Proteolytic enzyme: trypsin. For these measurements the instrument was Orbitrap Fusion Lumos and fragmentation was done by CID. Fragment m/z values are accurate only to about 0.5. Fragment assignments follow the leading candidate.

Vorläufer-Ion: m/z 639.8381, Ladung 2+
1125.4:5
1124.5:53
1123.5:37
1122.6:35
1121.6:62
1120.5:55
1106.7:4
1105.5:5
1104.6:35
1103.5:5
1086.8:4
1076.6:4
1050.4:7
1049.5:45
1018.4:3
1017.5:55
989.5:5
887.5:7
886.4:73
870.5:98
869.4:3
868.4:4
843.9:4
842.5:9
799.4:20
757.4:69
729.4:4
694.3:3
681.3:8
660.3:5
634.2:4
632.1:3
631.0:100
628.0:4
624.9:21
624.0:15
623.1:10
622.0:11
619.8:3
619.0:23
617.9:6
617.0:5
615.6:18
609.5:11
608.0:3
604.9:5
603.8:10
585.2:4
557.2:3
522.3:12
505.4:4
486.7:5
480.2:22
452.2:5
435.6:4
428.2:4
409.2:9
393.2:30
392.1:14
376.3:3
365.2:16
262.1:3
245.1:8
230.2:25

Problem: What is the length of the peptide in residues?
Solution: The peptide is 8 residues long.

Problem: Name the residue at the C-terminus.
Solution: The residue is arginine (R).

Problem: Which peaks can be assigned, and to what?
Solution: 262.1 y2 +SR, 409.2 y3 +F, 522.3 y4 +L, 799.4 y6 +YN, 886.4 y7 +S, 393.2 b1 +[+229.1629]-Y, 480.2 b2 +S, 757.4 b4 +YN, 870.5 b5 +L, 1017.5 b6 +F, 1104.6 b7 +S, 245.1 y2-NH3, 392.1 y3-NH3, 505.4 y4-NH3, 868.4 y7-H2O, 365.2 a1, 452.2 a2, 729.4 a4, 842.5 a5, 989.5 a6, 1076.6 a7, 631.0 p-H2O^2+, 887.5 y7 13C, 1018.4 b6 13C, 1105.5 b7 13C

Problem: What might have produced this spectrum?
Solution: [+229.1629]-YSYNLFSR 99%

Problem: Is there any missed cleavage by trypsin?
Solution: It has none.